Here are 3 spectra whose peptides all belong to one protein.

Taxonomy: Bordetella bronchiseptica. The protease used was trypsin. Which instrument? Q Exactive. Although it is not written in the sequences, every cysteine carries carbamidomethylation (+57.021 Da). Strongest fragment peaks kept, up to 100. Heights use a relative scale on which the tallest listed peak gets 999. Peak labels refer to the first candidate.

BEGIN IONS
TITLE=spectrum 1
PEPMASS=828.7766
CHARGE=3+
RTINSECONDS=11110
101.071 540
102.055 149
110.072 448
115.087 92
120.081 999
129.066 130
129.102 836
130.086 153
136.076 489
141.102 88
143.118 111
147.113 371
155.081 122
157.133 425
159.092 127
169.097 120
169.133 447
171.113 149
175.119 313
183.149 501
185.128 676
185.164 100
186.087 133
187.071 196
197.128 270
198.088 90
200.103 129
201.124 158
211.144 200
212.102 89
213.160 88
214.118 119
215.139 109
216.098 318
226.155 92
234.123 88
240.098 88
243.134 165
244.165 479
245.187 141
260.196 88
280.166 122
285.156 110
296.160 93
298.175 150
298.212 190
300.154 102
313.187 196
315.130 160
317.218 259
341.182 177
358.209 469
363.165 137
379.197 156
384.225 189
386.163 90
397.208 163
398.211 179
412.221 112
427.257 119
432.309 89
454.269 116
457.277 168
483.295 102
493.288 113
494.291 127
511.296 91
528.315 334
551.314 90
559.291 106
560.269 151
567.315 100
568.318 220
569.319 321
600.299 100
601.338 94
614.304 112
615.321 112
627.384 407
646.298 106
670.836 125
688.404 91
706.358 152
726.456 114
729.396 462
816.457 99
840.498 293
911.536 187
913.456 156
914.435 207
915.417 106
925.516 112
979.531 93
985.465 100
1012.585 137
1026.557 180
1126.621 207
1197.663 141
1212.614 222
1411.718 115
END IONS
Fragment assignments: 147.113 -> y1, 244.165 -> y2, 358.209 -> y3, 457.277 -> y4, 528.315 -> y5, 627.384 -> y6, 726.456 -> y7, 840.498 -> y8, 911.536 -> y9, 1012.585 -> y10, 1126.621 -> y11, 1197.663 -> y12, 211.144 -> b2, 454.269 -> b4, 601.338 -> b5, 729.396 -> b6, 925.516 -> b8, 1026.557 -> b9, 129.102 -> y1-H2O, 130.086 -> y1-NH3, 226.155 -> y2-H2O, 341.182 -> y3-NH3, 511.296 -> y5-NH3, 183.149 -> a2, 280.166 -> internal PVT-H2O, 285.156 -> internal ANV, 298.175 -> internal PVT, 313.187 -> internal NVV, 363.165 -> internal TNF, 384.225 -> internal ANVV, 412.221 -> internal PVTN, 559.291 -> internal PVTNF, 101.071 -> Imm-Q, 120.081 -> Imm-F
Proposed sequence: PIKDFQPVTNFANTANVVAVNPK
P(correct): 99%

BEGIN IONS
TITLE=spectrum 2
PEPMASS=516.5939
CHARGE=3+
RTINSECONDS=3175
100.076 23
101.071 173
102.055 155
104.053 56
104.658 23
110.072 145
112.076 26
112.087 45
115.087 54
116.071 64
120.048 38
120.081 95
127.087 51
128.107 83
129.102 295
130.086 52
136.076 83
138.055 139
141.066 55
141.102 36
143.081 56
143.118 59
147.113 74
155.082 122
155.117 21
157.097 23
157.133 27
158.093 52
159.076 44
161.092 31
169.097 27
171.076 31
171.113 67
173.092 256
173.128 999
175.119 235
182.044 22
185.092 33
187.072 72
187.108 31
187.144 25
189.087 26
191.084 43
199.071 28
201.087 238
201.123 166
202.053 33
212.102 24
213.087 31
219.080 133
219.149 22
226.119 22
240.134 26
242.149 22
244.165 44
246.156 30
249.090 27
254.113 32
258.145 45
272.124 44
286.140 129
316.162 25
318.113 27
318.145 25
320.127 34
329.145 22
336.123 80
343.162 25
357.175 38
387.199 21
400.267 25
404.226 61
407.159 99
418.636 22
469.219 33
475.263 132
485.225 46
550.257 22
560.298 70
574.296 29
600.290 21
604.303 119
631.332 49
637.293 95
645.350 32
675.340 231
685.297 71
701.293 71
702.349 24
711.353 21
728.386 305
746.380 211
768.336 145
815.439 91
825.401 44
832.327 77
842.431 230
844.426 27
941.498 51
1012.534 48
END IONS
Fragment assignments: 147.113 -> y1, 244.165 -> y2, 400.267 -> y3, 560.298 -> y4, 631.332 -> y5, 728.386 -> y6, 842.431 -> y7, 941.498 -> y8, 1012.534 -> y9, 201.123 -> b2, 129.102 -> y1-H2O, 130.086 -> y1-NH3, 711.353 -> y6-NH3, 825.401 -> y7-NH3, 173.128 -> a2, 318.113 -> internal STM(ox)-H2O, 318.145 -> internal M(ox)AV, 320.127 -> internal TM(ox)A, 336.123 -> internal STM(ox), 407.159 -> internal STM(ox)A, 485.225 -> internal PACR, 104.053 -> Imm-M, 112.087 -> Imm-R-NH3
Proposed sequence: TVSTM(ox)AVNPACRPK
P(correct): 99%

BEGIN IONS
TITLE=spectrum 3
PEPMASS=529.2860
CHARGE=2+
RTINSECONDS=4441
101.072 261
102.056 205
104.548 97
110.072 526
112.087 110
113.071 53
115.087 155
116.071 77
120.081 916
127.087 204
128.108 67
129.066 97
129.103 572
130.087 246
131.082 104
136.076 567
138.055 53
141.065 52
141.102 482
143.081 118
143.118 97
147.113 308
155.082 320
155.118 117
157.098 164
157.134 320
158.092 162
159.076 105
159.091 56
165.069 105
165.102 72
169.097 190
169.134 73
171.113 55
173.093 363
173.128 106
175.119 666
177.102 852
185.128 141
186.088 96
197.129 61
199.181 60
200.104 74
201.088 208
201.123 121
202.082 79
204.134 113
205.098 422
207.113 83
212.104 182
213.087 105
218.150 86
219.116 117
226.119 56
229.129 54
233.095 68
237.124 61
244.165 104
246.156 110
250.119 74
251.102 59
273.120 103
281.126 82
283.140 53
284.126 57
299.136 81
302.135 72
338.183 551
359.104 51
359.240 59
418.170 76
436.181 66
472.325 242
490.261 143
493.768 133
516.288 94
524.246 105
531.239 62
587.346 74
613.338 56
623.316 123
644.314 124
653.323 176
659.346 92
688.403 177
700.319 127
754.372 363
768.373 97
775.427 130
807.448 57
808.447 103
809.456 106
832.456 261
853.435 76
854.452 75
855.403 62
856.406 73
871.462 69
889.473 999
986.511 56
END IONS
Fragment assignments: 175.119 -> y1, 246.156 -> y2, 359.240 -> y3, 472.325 -> y4, 587.346 -> y5, 688.403 -> y6, 775.427 -> y7, 832.456 -> y8, 889.473 -> y9, 493.768 -> y10^2+, 169.097 -> b2, 226.119 -> b3, 283.140 -> b4, 158.092 -> y1-NH3, 229.129 -> y2-NH3, 871.462 -> y9-H2O, 141.102 -> a2, 202.082 -> internal GGS, 212.104 -> internal PGG, 299.136 -> internal PGGS, 112.087 -> Imm-R-NH3
Proposed sequence: APGGSTDIIAR
P(correct): 99%

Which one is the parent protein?
Tripartite tricarboxylate transporter family receptor (L490_3873, A0ABR4RAC9).

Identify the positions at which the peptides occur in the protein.
APGGSTDIIAR (41-51), TVSTMAVNPACRPK (96-109), PIKDFQPVTNFANTANVVAVNPK (115-137).

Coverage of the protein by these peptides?
They account for 48 of the protein's 327 residues (15%).